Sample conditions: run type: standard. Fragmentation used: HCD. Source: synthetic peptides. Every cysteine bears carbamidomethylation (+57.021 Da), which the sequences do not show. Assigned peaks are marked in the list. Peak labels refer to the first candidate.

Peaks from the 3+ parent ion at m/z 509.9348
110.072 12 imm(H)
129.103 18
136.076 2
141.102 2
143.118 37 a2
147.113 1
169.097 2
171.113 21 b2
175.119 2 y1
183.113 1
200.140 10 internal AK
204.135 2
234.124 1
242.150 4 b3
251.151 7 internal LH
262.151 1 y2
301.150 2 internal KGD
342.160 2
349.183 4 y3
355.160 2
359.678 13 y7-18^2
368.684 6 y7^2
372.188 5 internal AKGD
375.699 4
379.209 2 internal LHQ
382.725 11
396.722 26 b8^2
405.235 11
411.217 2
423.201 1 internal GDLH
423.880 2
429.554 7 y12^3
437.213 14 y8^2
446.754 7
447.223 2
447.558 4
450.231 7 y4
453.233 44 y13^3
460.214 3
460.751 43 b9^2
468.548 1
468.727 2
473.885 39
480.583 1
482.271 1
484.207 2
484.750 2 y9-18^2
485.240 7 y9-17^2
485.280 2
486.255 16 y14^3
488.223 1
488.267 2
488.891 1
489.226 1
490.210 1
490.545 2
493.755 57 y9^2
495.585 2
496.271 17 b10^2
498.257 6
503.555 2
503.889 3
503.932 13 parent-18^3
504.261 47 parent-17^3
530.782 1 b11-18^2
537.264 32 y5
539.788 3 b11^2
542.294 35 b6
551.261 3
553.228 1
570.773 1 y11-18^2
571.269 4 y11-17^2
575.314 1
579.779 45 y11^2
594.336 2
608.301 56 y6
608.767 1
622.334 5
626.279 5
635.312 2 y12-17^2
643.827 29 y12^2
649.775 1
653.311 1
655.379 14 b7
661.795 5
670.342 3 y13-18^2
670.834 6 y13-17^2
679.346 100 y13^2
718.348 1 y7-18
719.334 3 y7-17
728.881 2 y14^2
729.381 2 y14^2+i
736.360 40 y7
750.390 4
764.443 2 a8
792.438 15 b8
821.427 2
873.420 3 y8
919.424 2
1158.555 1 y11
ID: AVAKGDLHQASTSSR
Chance of being right: 0.99
Chemical formula: C62H106N22O23
Matched intensity: 82%
Backbone bonds with an ion: 13 of 14
Order not fixed by the main ion series: G5-D6